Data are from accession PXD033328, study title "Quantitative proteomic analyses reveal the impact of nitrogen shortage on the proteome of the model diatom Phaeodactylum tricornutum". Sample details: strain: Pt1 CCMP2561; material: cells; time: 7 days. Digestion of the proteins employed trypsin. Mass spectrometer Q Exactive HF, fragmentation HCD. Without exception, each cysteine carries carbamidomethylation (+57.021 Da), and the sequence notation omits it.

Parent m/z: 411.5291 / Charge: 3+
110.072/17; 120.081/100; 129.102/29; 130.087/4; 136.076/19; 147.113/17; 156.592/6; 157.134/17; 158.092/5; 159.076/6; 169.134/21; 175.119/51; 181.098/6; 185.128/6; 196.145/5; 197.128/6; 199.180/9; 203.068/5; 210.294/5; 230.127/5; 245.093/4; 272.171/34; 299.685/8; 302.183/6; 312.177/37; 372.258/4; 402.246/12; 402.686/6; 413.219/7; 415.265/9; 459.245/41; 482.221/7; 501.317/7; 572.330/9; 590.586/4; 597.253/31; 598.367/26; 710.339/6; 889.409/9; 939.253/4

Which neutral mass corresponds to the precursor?
1231.565 Da, where the mass equals 3 times (m/z − 1.00728).

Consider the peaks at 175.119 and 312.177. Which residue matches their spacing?
The residue matching the gap of 137.058 is histidine (H), residue mass 137.059.

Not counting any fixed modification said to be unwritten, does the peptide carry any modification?
Yep: oxidation on M1.

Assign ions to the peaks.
{"y1 +R": 175.119, "y2 +H": 312.177, "y2 2+": 156.592, "y3 +F": 459.245, "y3 2+": 230.127, "y4 +L": 572.330, "y7 +SDD": 889.409, "b2 +M[Oxidation]P": 245.093, "y1-NH3": 158.092, "b2-CH4SO": 181.098, "b5-CH4SO": 482.221, "b6-CH4SO": 597.253, "b7-CH4SO": 710.339, "int(PV-CO)": 169.134, "int(PV)": 197.128, "int(SD)": 203.068, "Imm-H": 110.072, "Imm-F": 120.081}

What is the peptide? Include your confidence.
M[Oxidation]PVSDDLFHR
Est. probability: 99%
Not ruled out: none close

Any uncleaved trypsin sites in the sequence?
Missed cleavages: none.

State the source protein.
RmlD-like substrate binding domain-containing protein (PHATRDRAFT_23281, B7GAV2), residues 158 to 167.

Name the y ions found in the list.
y1, y2, y3, y4 and y7.